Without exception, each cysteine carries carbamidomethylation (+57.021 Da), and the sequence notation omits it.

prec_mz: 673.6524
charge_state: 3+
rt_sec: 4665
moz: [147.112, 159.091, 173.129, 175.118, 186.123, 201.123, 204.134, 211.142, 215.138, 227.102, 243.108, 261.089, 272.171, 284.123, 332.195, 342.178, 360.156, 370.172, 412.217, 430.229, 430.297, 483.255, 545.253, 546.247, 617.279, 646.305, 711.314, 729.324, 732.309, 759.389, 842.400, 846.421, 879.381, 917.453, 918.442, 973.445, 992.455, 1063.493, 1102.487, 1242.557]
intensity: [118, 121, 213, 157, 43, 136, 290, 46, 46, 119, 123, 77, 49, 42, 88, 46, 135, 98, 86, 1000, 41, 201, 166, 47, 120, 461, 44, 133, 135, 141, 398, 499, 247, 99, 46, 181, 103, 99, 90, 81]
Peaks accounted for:
147.112	y1 +K
204.134	y2 +G
430.229	y4 +PE
545.253	y5 +D
646.305	y6 +T
759.389	y7 +I
846.421	y8 +S
917.453	y9 +A
211.142	b2 +IP
483.255	b5 +GTN
842.400	b8 +PFD
973.445	b9 +M
1102.487	b10 +E
186.123	y2-H2O
412.217	y4-H2O
711.314	y13-H2O++
1242.557	b12-H2O
173.129	internal-SI-CO
201.123	internal-SI
215.138	internal-IT
227.102	internal-PE
261.089	internal-ME
284.123	internal-PEG
360.156	internal-PFD
370.172	internal-PGTN
Proposed sequence: IPGTNPFDMEASITDPEGK [99%]
Elemental formula: C87H135N21O32S
Monoisotopic mass: 2017.9303 Da
Precursor mass error: +2.5 ppm
Explained intensity: 76%
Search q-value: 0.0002
Measured neutral mass: 2017.935 Da

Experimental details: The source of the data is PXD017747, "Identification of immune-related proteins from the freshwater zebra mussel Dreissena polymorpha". Sample organism: Dreissena polymorpha. Proteins were digested with trypsin. Instrument of acquisition: Q Exactive HF.